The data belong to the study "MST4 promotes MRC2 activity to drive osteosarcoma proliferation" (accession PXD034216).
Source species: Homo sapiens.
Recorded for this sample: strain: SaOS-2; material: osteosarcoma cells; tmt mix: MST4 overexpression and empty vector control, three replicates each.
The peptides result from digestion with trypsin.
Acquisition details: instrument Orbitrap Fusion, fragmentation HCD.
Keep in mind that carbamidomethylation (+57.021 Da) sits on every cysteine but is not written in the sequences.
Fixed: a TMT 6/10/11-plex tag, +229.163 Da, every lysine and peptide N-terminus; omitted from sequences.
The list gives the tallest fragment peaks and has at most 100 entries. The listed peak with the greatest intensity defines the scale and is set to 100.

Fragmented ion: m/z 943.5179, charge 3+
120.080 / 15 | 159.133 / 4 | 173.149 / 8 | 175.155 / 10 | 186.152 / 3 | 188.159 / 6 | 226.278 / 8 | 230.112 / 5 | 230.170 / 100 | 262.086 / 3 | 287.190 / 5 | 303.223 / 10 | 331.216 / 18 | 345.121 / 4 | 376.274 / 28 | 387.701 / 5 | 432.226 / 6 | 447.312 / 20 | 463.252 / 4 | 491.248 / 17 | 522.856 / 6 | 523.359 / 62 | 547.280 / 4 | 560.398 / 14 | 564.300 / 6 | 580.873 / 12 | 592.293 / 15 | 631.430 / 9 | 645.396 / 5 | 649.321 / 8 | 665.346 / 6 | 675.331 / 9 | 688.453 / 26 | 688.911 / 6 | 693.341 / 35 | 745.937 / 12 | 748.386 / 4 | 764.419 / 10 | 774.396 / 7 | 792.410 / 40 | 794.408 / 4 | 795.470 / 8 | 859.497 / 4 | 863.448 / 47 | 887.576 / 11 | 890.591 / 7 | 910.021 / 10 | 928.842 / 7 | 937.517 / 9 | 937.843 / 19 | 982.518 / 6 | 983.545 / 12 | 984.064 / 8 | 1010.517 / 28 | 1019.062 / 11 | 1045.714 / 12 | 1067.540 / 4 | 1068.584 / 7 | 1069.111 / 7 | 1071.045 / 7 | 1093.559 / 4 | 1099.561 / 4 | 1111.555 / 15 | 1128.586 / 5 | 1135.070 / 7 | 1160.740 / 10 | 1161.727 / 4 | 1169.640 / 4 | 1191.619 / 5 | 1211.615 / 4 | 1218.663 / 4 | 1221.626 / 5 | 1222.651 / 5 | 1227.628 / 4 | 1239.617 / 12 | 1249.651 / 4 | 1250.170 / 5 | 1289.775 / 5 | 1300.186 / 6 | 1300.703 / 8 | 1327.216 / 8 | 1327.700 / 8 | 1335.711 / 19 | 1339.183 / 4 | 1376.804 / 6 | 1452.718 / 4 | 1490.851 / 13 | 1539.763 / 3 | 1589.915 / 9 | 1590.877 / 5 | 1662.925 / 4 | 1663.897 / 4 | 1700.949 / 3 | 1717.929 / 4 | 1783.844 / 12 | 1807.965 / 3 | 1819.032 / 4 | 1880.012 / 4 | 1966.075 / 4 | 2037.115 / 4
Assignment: TCTTVAFTQVNSEDKGALAK
Estimated probability: 0.99
Also possible: none found
Molecular formula: C114[13C]12H209N28[15N]3O39S | Calculated mass: 2827.5358 Da | Precursor error: -1.4 ppm | Explained intensity: 77% | Bond coverage: 19 of 19 | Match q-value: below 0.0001 | From protein: Large ribosomal subunit protein eL8 (RPL7A, P62424) | Residues: 198-217 | Order not shown by the fragments: none
Fragment ions: 230.170 tag ion; 523.359 y6^2; 863.448 b6; 792.410 b5; 693.341 b4; 376.274 y1; 1010.517 b7; 688.453 y5; 447.312 y2; 937.843 prec-17^3; 331.216 b1; 491.248 b2; 1111.555 b8; 592.293 b3; 120.080 imm F; 560.398 y3; 1490.851 y10; 1783.844 b14; 1239.617 b9; 580.873 y7^2; 983.545 y14^2; 1045.714 y6; 745.937 y10^2; 1019.062 y15^2; 764.419 a5; 910.021 y13^2; 303.223 a1; 1160.740 y7; 937.517 prec-18^3; 1589.915 y11; 631.430 y4; 675.331 b4-18; 795.470 y11^2; 1135.070 b17^2; 774.396 b5-18; 1071.045 b15^2; 688.911 y9^2; 665.346 a4; 564.300 a3; 982.518 a7; 1376.804 y9; 1191.619 b18^2; 230.112 TQ internal; 1221.626 b9-18; 645.396 y8^2; 1289.775 y8; 1819.032 y13; 2037.115 y15; 1099.561 b16^2; 1452.718 b11; 1966.075 y14; 859.497 y12^2; 1169.640 y18^2; 1249.651 y19^2; 463.252 a2; 1093.559 b8-18; 1700.949 y12-17; 262.086 CT internal; 1539.763 b12